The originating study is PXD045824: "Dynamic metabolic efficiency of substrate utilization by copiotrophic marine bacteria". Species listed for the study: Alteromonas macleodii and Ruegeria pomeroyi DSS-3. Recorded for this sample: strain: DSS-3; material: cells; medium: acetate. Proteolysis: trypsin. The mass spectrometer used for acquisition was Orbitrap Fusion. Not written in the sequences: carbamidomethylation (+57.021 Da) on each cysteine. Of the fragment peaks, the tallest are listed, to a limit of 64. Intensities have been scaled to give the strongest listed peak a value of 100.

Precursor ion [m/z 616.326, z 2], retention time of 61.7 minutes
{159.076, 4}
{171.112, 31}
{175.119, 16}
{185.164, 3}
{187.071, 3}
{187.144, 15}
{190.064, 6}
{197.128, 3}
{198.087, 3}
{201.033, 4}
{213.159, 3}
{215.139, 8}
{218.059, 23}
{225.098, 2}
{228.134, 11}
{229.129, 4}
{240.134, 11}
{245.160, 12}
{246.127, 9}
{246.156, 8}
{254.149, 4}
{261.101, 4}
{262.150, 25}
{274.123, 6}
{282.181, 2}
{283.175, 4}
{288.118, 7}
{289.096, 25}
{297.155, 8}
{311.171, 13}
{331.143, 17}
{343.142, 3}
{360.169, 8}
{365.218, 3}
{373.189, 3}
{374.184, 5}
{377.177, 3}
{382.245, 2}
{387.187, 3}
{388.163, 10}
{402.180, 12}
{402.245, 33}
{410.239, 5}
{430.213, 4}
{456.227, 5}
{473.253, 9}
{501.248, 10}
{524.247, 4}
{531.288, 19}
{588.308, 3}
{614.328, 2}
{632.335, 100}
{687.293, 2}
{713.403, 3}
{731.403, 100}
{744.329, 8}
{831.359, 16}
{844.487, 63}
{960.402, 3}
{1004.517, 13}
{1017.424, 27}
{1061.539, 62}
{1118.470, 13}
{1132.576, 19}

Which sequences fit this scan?
  VAGCLVTEGVAR: 99%

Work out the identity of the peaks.
159.076 (internal-EG-CO); 171.112 (b2); 175.119 (y1); 185.164 (internal-LV-CO); 187.071 (internal-EG); 190.064 (internal-GC-CO); 213.159 (internal-LV); 218.059 (internal-GC); 228.134 (b3); 229.129 (y2-NH3); 246.127 (internal-CL-CO); 246.156 (y2); 274.123 (internal-CL); 288.118 (internal-TEG); 289.096 (internal-AGC); 331.143 (internal-GCL); 360.169 (a4); 373.189 (internal-CLV); 387.187 (internal-VTEG); 388.163 (b4); 402.180 (internal-AGCL); 402.245 (y4); 430.213 (internal-GCLV); 473.253 (a5); 501.248 (b5); 531.288 (y5); 614.328 (y6-H2O); 632.335 (y6); 731.403 (y7); 844.487 (y8); 1004.517 (y9); 1061.539 (y10); 1132.576 (y11)
Probable second peptide in the scan: ITGESGYFDSR [z=2] - 215.139 (b2); 262.150 (y2); 377.177 (y3); 524.247 (y4); 744.329 (y6); 831.359 (y7); 960.402 (y8); 1017.424 (y9); 1118.470 (y10)